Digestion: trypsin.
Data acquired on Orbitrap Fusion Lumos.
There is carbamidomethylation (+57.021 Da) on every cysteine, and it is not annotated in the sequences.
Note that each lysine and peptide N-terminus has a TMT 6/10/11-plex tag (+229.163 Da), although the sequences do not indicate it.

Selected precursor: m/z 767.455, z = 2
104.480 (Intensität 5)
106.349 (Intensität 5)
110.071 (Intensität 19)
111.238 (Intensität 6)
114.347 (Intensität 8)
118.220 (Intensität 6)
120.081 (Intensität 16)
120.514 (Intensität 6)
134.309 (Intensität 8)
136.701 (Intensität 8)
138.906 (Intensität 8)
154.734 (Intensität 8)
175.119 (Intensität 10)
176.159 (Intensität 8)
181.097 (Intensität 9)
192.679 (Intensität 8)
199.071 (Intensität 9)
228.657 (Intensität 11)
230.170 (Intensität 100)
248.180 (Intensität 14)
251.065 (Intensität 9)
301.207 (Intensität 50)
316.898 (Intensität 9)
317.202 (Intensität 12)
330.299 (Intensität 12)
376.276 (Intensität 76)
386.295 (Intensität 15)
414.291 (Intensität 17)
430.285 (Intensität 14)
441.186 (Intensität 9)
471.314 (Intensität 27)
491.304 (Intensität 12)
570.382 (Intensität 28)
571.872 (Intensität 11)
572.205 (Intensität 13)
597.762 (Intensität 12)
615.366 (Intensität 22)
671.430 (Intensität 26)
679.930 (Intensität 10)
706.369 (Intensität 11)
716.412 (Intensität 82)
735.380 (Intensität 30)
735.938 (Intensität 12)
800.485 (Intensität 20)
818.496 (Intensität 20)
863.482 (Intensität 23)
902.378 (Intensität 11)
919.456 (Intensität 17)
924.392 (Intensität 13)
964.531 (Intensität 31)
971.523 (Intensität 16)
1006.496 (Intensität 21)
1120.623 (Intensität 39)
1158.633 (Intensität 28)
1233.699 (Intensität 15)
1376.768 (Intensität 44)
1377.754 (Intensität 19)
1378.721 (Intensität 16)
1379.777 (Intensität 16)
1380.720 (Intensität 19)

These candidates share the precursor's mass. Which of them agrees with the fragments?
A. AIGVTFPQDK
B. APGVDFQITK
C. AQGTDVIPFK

Result: A, AIGVTFPQDK. The counts of b and y ions that match are 14 for A, 4 for B and 4 for C.

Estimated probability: 99%
Labelled peaks: 120.081 = immonium F, 230.170 = whole tag, 301.207 = b1, 376.276 = y1, 386.295 = a2, 414.291 = b2, 471.314 = b3, 491.304 = y2, 570.382 = b4, 671.430 = b5, 716.412 = y4, 800.485 = b6-H2O, 818.496 = b6, 863.482 = y5, 964.531 = y6, 1120.623 = y8, 1158.633 = b9, 1233.699 = y9